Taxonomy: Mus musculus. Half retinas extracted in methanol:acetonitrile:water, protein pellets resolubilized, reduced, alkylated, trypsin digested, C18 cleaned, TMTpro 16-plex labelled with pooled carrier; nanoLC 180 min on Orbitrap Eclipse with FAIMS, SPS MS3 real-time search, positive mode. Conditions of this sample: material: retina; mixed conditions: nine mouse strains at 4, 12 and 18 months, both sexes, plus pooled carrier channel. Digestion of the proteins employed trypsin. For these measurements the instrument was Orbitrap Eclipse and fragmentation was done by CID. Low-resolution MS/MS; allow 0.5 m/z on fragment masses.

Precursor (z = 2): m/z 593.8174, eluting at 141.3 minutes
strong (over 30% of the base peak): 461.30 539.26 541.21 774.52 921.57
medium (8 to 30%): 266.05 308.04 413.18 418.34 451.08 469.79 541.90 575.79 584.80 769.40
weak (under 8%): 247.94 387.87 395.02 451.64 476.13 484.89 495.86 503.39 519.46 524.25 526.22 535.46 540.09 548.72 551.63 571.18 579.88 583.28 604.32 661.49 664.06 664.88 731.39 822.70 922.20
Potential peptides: {"(+304.21)-LWGLFC(+57.02)S": "99%"}
Chemical formula: C50[13C]7H84N10[15N]2O13S
Calculated monoisotopic mass: 1185.6177 Da
Mass error: +2.1 ppm
Intensity explained: 42%
Bonds covered: 5 of 6
From protein: Solute carrier family 12 member 5 (Slc12a5, Q91V14)
Position in protein: 340-346
Observed mass: 1185.620 Da
Specificity: one end was not made by the enzyme
Order not shown by the fragments: C6-S7
Labelled peaks: 266.05 [y_2] | 413.18 [y_3] | 526.22 [y_4] | 583.28 [y_5] | 769.40 [y_6] | 418.34 [b_1] | 604.32 [b_2] | 661.49 [b_3] | 774.52 [b_4] | 921.57 [b_5] | 584.80 [precursor-H2O++]